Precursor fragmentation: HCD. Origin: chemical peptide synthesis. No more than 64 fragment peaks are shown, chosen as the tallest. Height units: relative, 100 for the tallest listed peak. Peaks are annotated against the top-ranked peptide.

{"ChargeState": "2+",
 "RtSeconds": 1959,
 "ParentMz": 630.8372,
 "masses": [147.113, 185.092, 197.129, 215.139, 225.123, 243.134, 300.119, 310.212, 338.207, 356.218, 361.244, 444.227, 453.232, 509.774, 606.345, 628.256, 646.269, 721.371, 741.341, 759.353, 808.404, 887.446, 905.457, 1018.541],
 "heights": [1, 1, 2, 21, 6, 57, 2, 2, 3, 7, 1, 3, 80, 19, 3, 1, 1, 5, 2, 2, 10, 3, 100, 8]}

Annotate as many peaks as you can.
147.11 [y1 +K], 361.24 [y3 +TL], 606.35 [y6 +SSA], 721.37 [y7 +D], 808.40 [y8 +S], 905.46 [y9 +P], 453.23 [y9++], 1018.54 [y10 +L], 509.77 [y10++], 243.13 [b2 +EL], 356.22 [b3 +L], 887.45 [y9-H2O], 444.23 [y9-H2O++], 225.12 [b2-H2O], 338.21 [b3-H2O], 215.14 [a2], 185.09 [internal PS], 300.12 [internal PSD]

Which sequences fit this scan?
1) ELLPSDSSATLK, probability 99%

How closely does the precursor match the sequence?
Since the calculated m/z is 630.8377, the error works out to -0.8 ppm.

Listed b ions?
b2 and b3.

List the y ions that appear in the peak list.
y1, y3, y6, y7, y8, y9 and y10.